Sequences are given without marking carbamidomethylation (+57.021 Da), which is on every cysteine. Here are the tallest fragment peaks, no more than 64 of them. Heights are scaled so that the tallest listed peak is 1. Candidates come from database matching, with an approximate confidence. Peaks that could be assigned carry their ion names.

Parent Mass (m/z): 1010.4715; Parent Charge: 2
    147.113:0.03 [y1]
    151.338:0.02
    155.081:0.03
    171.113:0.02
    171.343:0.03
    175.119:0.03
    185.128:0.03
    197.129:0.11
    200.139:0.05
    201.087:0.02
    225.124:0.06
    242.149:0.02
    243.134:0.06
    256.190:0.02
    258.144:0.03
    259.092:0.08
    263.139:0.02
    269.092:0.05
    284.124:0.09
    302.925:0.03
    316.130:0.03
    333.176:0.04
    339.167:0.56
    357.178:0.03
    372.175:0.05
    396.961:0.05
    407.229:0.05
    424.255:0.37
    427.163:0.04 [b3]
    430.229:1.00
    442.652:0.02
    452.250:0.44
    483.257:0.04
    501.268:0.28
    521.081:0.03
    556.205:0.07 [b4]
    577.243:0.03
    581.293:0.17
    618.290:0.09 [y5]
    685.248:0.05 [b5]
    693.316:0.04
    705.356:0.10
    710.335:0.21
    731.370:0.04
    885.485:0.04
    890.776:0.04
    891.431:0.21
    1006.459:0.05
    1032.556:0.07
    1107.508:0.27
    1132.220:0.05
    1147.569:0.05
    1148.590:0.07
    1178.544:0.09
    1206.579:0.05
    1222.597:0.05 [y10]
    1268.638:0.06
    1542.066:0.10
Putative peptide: (pyro)-QEWEEIIQLYSPENMK
Estimated probability: 0.90
Monoisotopic mass: 2018.9295 Da
Precursor error: -0.5 ppm
Matched intensity: 5%
Precursor neutral mass: 2018.928 Da
Order not fixed by the main ion series: Q1-W3, I7-S11, P12-M15

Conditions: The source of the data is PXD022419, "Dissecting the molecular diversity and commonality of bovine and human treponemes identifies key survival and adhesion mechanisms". Recorded for this sample: organism: Treponema phagedenis; material: cell pellet. Digestion protease: trypsin. Mass spectrometer used: Q Exactive.